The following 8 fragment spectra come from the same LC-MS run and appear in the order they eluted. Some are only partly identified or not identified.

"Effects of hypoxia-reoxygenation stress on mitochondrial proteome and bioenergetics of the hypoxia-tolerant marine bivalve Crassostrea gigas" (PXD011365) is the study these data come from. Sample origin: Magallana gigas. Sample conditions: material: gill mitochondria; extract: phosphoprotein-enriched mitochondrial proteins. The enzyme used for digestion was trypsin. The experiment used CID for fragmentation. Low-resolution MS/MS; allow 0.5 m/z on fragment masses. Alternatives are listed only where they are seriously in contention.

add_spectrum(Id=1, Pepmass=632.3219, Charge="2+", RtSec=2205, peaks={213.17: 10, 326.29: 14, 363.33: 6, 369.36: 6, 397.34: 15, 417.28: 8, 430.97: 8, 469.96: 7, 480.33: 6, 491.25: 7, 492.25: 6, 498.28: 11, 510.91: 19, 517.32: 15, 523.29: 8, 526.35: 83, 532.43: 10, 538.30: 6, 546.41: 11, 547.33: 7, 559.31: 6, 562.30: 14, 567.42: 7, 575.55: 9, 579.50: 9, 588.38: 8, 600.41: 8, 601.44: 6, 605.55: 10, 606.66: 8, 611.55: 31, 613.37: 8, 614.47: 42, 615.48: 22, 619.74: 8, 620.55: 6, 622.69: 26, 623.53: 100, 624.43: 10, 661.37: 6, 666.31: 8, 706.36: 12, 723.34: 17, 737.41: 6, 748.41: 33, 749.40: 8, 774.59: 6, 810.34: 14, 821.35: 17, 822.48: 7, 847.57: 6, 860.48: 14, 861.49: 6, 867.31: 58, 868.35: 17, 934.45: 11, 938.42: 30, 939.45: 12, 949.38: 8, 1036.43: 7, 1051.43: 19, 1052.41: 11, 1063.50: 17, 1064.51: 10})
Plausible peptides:
1. VILAGSGC(pam)ESTR (0.90)
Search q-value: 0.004; Organism: Magallana gigas
Labelled peaks:
ion	m/z
b(2)+	213.17
b(3)+	326.29
y(3)+	363.33
a(4)+	369.36
b(4)+	397.34
y(9)++	469.96
y(4)+	492.25
b(6)-H2O+	523.29
y(10)++	526.35
parent-H2O++	623.53
y(5)+	666.31
y(6)+	723.34
y(7)+	810.34
y(8)+	867.31
y(8)+ isotope	868.35
y(9)+	938.42
y(9)+ isotope	939.45
y(10)+	1051.43
y(10)+ isotope	1052.41

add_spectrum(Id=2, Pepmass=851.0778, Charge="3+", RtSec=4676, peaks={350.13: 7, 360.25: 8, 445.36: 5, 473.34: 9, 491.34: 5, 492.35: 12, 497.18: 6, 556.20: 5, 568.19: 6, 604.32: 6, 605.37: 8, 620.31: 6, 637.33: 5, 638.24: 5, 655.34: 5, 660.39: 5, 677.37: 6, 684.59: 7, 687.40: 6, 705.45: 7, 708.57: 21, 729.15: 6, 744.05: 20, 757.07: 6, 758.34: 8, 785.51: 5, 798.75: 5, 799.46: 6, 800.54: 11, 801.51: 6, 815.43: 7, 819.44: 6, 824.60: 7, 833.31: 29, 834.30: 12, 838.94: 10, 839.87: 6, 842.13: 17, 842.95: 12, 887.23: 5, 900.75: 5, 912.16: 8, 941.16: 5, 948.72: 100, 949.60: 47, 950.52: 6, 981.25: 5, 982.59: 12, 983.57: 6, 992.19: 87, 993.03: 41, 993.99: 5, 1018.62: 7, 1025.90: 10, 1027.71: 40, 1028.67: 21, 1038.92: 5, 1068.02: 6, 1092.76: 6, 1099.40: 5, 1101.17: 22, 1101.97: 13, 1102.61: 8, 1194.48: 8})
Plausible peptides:
1. YGEFASPAQLAPHAQPSSSVN(deam)TYK (0.40)
2. YGEFASPAQLAPHAQPSSSVNTYK as its M+1 isotope (0.30)
3. YGEFASPAQLAPHAQ(deam)PSSSVNTYK (0.10)
4. YGEFASPAQ(deam)LAPHAQPSSSVNTYK (0.10)
Labelled peaks (best match):
ion	m/z
b(3)+	350.13
y(13)+++	473.34
y(9)++	492.35
b(4)+	497.18
b(5)+	568.19
b(6)-H2O+	637.33
b(6)+	655.34
y(12)++	660.39
y(7)+	799.46
b(16)++	833.31
y(18)++	948.72
y(19)++	992.19
y(20)++	1027.71

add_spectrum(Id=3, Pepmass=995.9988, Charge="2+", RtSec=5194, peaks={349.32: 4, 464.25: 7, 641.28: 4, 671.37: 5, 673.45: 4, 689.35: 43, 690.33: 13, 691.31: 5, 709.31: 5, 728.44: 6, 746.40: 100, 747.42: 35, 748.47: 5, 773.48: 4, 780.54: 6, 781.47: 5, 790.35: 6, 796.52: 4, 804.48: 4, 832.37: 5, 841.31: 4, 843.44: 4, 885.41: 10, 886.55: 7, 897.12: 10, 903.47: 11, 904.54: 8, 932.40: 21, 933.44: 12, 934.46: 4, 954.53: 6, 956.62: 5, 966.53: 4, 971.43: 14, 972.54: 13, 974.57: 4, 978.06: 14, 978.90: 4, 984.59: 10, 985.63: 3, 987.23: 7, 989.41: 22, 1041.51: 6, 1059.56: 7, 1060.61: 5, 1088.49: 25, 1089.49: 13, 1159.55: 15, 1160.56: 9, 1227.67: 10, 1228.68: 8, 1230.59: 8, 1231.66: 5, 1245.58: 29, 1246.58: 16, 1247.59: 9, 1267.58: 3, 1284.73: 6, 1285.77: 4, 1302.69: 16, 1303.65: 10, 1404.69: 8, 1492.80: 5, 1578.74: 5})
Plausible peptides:
1. VVLTSSC(pam)AAVGWGPGADTTK (0.75)
Labelled peaks:
ion	m/z
y(3)+	349.32
y(4)+	464.25
y(7)-H2O+	671.37
y(7)+	689.35
y(7)+ isotope	690.33
y(8)+	746.40
y(8)+ isotope	747.42
a(8)+	804.48
b(8)+	832.37
b(9)-H2O+	885.41
b(9)-H2O+ isotope	886.55
y(18)++	897.12
b(9)+	903.47
b(9)+ isotope	904.54
y(9)+	932.40
y(9)+ isotope	933.44
y(10)-H2O+	971.43
a(10)+	974.57
b(10)-H2O+	984.59
b(10)-H2O+ isotope	985.63
y(10)+	989.41
b(11)-H2O+	1041.51
b(11)+	1059.56
b(11)+ isotope	1060.61
y(11)+	1088.49
y(11)+ isotope	1089.49
y(12)+	1159.55
y(12)+ isotope	1160.56
b(12)-H2O+	1227.67
b(12)-H2O+ isotope	1228.68
y(13)+	1230.59
y(13)+ isotope	1231.66
b(12)+	1245.58
b(12)+ isotope	1246.58
b(13)-H2O+	1284.73
b(13)-H2O+ isotope	1285.77
b(13)+	1302.69
b(13)+ isotope	1303.65
y(14)+	1404.69
y(16)+	1578.74

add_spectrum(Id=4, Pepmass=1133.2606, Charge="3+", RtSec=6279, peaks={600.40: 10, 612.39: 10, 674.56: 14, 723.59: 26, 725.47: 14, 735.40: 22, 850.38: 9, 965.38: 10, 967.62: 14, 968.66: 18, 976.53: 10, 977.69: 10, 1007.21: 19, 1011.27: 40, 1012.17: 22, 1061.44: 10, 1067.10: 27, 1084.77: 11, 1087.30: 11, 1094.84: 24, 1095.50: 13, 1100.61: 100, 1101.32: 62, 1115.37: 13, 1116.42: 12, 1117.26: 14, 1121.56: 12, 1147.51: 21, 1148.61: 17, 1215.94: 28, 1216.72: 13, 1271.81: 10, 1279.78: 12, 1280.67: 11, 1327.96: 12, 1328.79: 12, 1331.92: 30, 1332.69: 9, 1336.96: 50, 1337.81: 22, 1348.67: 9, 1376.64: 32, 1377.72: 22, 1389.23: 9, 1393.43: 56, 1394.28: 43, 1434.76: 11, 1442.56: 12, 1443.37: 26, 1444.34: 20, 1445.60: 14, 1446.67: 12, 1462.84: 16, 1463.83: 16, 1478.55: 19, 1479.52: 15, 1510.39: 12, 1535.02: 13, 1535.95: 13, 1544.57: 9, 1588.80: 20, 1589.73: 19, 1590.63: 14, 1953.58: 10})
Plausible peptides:
1. AKELAVLNQGLSGALTNKPDTKPTVDFDYYK as its M+1 isotope (0.95)
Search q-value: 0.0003
Labelled peaks:
ion	m/z
b(6)+	612.39
b(20)+++	674.56
b(7)+	725.47
y(5)+	735.40
y(6)+	850.38
b(9)+	967.62
b(20)++	1011.27
y(19)++	1087.30
y(9)+	1147.51
y(9)+ isotope	1148.61
y(22)++ or b(24)-H2O++	1215.94
y(23)++	1279.78
b(26)++	1331.92
y(24)++	1336.96
y(11)+	1376.64
y(11)+ isotope	1377.72
y(25)++	1393.43
b(28)++	1462.84
y(27)++	1478.55
y(28)++	1535.02
b(29)++	1544.57
y(13)+	1588.80
y(13)+ isotope	1589.73

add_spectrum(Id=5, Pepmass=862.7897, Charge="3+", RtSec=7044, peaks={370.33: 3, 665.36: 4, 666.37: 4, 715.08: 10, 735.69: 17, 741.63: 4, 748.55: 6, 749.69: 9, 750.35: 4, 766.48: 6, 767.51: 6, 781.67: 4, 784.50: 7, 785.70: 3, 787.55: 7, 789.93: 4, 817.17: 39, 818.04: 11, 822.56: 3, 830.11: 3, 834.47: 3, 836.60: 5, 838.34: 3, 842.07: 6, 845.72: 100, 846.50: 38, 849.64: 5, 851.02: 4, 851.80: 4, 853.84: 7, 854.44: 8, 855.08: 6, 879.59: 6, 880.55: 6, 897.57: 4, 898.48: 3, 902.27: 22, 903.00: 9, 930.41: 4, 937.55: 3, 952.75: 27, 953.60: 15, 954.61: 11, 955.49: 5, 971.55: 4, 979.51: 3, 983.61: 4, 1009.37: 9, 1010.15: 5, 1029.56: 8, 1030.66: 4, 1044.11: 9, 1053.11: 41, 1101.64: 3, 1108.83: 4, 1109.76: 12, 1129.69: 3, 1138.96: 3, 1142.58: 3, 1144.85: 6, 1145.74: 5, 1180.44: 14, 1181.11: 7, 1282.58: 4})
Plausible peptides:
1. NIAAISLTIGYPTAASAPHSIAN(deam)GFK (0.80)
Labelled peaks:
ion	m/z
b(4)+	370.33
b(7)-H2O+	665.36
b(7)-NH3+	666.37
y(15)++	735.69
b(8)-H2O+	766.48
b(8)-NH3+	767.51
b(8)+	784.50
y(16)++	817.17
y(17)++	845.72
b(9)-H2O+	879.59
b(9)+	897.57
y(18)++	902.27
b(10)-NH3+	937.55
y(19)++	952.75
y(9)+	971.55
y(20)++	1009.37
y(11)+	1129.69
y(23)++	1144.85
y(24)++	1180.44

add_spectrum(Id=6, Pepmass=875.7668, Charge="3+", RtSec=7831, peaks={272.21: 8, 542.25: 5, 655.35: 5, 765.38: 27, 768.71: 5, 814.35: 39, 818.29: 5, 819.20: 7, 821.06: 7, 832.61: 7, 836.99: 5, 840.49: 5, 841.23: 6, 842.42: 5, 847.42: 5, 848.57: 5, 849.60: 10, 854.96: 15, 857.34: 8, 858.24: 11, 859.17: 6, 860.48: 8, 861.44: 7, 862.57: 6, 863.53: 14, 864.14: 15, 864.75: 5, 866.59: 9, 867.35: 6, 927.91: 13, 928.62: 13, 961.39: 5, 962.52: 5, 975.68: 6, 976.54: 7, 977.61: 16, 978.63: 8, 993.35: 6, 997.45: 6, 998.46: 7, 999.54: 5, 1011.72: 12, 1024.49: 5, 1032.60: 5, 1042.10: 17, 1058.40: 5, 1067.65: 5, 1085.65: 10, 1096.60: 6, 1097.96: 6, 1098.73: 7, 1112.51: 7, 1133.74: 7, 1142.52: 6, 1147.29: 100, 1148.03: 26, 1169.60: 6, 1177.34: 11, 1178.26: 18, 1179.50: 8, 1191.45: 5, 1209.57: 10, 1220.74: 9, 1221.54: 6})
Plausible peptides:
1. ANFPLEVITSDYVTC(pam)GTSIRDPR (0.35)
Labelled peaks:
ion	m/z
y(2)+	272.21
b(6)-NH3+	655.35
y(20)+++	765.38
y(21)+++	814.35
y(14)++	821.06
b(8)-H2O+	866.59
y(16)++	927.91
y(17)++	977.61
y(18)++ or b(19)++	1042.10
y(19)++	1098.73
y(20)++	1147.29
y(21)++	1220.74

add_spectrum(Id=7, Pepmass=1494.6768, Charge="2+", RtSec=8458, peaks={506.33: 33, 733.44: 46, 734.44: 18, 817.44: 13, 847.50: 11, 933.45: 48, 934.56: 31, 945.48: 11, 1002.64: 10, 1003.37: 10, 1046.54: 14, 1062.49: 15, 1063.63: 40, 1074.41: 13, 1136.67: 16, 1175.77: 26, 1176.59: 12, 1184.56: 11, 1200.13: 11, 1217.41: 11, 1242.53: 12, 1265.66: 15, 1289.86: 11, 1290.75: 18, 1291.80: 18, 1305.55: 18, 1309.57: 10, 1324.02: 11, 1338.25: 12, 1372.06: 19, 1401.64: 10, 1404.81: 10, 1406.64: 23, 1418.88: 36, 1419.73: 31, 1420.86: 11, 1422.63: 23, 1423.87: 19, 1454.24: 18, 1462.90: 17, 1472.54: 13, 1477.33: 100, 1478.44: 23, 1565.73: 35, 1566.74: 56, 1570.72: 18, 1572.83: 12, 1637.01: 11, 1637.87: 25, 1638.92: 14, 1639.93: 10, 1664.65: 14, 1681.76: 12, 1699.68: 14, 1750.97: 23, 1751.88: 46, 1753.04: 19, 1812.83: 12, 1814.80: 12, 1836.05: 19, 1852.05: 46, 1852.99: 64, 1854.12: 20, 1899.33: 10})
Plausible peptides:
1. VSELYDNEWTNAM(ox)ENLESLN(deam)ITEEK (0.75)
2. VSELYDNEWTNAM(ox)ENLESLNITEEK as its M+1 isotope (0.10)
Either deamidation, or the instrument picked a heavier isotope.
Organism: Magallana gigas
Labelled peaks (best match):
ion	m/z
y(4)+	506.33
y(6)+	734.44
y(7)+	847.50
b(8)-NH3+	933.45
y(8)+	934.56
y(9)-NH3+	1046.54
y(9)+	1063.63
b(9)+	1136.67
y(11)+	1290.75
y(11)+ isotope	1291.80
y(12)+	1419.73
y(12)+ isotope	1420.86
b(12)+	1422.63
y(13)+	1566.74
y(14)+	1637.87
y(14)+ isotope	1638.92
b(14)-NH3+	1681.76
y(15)+	1751.88
y(15)+ isotope	1753.04
b(15)+	1812.83
y(16)+	1852.99
y(16)+ isotope	1854.12

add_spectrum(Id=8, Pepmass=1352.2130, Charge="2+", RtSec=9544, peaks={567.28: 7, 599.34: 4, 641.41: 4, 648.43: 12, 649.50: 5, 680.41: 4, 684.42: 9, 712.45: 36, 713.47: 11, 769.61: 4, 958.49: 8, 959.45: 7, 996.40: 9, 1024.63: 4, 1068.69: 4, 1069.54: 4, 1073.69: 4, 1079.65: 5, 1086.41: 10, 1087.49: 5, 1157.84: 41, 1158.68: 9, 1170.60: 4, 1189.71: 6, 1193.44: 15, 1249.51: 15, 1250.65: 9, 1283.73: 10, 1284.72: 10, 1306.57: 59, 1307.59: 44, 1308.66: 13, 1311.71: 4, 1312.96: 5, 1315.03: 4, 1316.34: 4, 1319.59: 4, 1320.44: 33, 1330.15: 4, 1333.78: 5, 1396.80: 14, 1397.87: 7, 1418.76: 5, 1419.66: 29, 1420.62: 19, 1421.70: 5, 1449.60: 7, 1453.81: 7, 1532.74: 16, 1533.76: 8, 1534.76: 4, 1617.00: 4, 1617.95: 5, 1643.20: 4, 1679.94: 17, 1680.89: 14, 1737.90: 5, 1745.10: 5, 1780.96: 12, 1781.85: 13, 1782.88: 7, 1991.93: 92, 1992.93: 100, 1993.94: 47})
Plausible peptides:
1. AM(ox)VAPLLPLTFILGYQYDLAYGEK as its M+1 isotope (0.95)
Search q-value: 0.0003
Labelled peaks:
ion	m/z
y(5)+	567.28
b(6)+	599.34
y(6)+	680.41
a(7)+	684.42
b(7)+	712.45
b(7)+ isotope	713.47
y(8)+	958.49
y(8)+ isotope	959.45
y(17)++	996.40
y(9)-NH3+	1069.54
y(9)+	1086.41
y(9)+ isotope	1087.49
y(20)++	1157.84
b(11)+	1170.60
y(21)++	1193.44
y(10)+	1249.51
y(10)+ isotope	1250.65
b(12)+	1283.73
b(12)+ isotope	1284.72
y(11)+	1306.57
y(11)+ isotope	1307.59
y(23)++	1316.34
b(13)+	1396.80
b(13)+ isotope	1397.87
y(12)+	1419.66
y(12)+ isotope	1420.62
b(14)+	1453.81
y(13)+	1532.74
y(13)+ isotope	1533.76
b(15)+	1617.00
b(15)+ isotope	1617.95
y(14)+	1679.94
y(14)+ isotope	1680.89
b(16)+	1745.10
y(15)+	1780.96
y(15)+ isotope	1781.85